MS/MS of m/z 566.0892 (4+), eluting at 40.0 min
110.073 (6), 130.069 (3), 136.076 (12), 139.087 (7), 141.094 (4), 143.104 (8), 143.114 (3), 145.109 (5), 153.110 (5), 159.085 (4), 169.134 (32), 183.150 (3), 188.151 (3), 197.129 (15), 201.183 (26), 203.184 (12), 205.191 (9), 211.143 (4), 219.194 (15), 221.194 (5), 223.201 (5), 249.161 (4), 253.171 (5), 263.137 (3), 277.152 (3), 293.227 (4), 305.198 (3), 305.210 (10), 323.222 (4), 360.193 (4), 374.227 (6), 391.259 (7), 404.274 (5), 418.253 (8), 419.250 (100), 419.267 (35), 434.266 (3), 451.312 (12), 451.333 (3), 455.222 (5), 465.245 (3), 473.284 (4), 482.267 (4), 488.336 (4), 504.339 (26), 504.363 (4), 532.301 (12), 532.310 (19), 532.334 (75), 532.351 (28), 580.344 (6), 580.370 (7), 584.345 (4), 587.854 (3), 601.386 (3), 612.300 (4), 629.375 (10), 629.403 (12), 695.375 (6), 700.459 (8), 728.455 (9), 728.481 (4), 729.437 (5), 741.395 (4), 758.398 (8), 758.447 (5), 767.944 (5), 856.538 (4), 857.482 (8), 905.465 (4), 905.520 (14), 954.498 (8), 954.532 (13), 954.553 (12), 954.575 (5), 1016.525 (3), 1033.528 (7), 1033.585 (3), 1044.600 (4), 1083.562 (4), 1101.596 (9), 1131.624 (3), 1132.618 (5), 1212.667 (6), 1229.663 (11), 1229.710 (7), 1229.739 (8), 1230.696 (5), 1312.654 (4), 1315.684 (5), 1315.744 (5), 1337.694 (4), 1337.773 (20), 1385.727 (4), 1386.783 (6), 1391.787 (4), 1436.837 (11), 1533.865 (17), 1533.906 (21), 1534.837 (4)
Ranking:
1. [iTRAQ8plex]-NLPVPVYLRPLDEK[iTRAQ8plex], 99%
Modifications: an iTRAQ 8-plex tag on the N-terminus and an iTRAQ 8-plex tag on K14
Elemental formula: C91[13C]14H173N25[15N]2O27
Mass error: -5.6 ppm
From protein: Sperm associated antigen 9 (SPAG9, A0ABI7Y9C1)
Position in protein: 663-676
Precursor neutral mass: 2260.328 Da
Assigned peaks: 451.312 -> y(1), 580.370 -> y(2), 695.375 -> y(3), 905.520 -> y(5), 587.854 -> y(7)²⁺, 1337.773 -> y(8), 1436.837 -> y(9), 1533.906 -> y(10), 419.250 -> b(1), 532.334 -> b(2), 629.403 -> b(3), 728.455 -> b(4), 1044.600 -> y(6)-NH3, 758.447 -> y(10)-H2O²⁺, 391.259 -> a(1), 504.339 -> a(2), 601.386 -> a(3), 700.459 -> a(4), 482.267 -> internal-RPLD, 629.375 -> internal-PVYLR, 136.076 -> Imm-Y, 305.210 -> whole tag

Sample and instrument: organism=Felis catus. Enzyme used for proteolysis: trypsin. Instrument for these spectra: TripleTOF 5600.